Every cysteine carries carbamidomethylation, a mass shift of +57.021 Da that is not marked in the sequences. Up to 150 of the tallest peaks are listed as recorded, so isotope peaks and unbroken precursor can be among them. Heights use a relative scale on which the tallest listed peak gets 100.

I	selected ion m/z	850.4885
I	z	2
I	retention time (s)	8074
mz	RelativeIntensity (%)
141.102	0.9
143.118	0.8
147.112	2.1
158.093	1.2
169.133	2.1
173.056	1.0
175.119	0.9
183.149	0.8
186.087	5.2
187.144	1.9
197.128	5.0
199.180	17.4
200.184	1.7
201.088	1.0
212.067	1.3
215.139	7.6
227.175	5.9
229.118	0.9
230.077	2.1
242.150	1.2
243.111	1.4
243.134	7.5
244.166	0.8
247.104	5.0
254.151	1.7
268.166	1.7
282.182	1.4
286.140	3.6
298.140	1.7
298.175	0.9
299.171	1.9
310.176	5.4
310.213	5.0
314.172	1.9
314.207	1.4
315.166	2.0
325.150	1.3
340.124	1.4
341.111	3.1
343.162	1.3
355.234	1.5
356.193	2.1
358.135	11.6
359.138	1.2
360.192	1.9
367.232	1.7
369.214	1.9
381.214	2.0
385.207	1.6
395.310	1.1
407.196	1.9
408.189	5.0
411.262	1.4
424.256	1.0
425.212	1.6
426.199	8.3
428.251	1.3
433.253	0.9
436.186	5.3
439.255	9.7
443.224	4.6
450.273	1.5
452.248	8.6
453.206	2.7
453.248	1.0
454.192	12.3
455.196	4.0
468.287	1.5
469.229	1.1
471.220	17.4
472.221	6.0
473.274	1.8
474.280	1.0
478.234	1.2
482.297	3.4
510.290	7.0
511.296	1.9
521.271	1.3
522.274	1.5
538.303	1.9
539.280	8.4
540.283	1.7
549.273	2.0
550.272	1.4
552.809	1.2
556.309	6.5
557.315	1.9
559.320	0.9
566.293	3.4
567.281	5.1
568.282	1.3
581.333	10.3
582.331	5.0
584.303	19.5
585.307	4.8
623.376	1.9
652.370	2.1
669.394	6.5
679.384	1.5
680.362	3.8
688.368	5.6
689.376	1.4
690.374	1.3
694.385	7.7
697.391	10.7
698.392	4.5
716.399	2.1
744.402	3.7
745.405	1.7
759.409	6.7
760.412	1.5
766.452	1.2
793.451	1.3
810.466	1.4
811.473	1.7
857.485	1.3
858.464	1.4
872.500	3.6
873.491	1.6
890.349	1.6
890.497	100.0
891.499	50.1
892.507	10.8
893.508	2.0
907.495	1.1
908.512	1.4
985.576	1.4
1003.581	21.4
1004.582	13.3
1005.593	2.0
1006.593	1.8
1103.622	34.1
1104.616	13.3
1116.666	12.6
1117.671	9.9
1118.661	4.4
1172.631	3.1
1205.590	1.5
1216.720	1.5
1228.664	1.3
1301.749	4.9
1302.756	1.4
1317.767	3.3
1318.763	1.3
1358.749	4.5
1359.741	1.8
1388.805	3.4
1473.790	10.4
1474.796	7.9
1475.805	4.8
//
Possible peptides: {"LLDGGQLIPVLEAAYK": "99%"}
Modifications: none
Elemental formula: C79H130N18O23
Theoretical neutral mass: 1698.9556 Da
Precursor mass error: +4.0 ppm
Matched intensity: 66%
Bonds covered: 12 of 15
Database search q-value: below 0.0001
Species: Bdellovibrio bacteriovorus
Annotation:
ion	m/z
y(1)+	147.11
int. GQ-CO	158.09
int. PV-CO	169.13
int. DG	173.06
int. GQ	186.09
int. PV	197.13
a(2)+	199.18
a(2)+ 13C	200.18
int. EA	201.09
int. LE-CO	215.14
b(2)+	227.18
int. LD	229.12
int. DGG	230.08
int. QL	242.15
int. LE	243.13
int. LDG	286.14
int. GQL	299.17
y(2)+	310.18
int. IPV	310.21
int. LEA	314.17
a(3)+	314.21
int. LDGG	343.16
int. QLI	355.23
int. GGQL	356.19
int. DGGQ	358.14
int. DGGQ 13C	359.14
y(3)+	381.21
int. LEAA	385.21
int. PVLE	439.26
y(4)+	452.25
y(4)+ 13C	453.25
int. PVLEA	510.29
int. PVLEA 13C	511.30
a(6)+	556.31
a(6)+ 13C	557.32
b(6)-H2O+	566.29
b(6)-NH3+	567.28
b(6)-NH3+ 13C	568.28
int. PVLEAA	581.33
b(6)+	584.30
b(6)+ 13C	585.31
a(7)+	669.39
b(7)-H2O+	679.38
b(7)-NH3+	680.36
y(6)+	694.39
b(7)+	697.39
b(7)+ 13C	698.39
y(7)+	793.45
b(8)+	810.47
y(8)-H2O+	872.50
y(8)+	890.50
y(8)+ 13C	891.50
y(8)+ 13C2	892.51
y(8)+ 13C3	893.51
y(9)-H2O+	985.58
y(9)+	1003.58
y(9)+ 13C	1004.58
y(9)+ 13C2	1005.59
y(9)+ 13C3	1006.59
y(10)+	1116.67
y(10)+ 13C	1117.67
y(12)+	1301.75
y(12)+ 13C	1302.76
y(13)+	1358.75
y(13)+ 13C	1359.74
y(14)+	1473.79
y(14)+ 13C	1474.80
y(14)+ 13C2	1475.81

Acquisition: Conditions of this sample: organism: Bdellovibrio bacteriovorus; material: cells; extract: whole cell extract; method: Q Exactive, HCD, 120 min gradient. For digestion, trypsin was used. Fragmentation: HCD.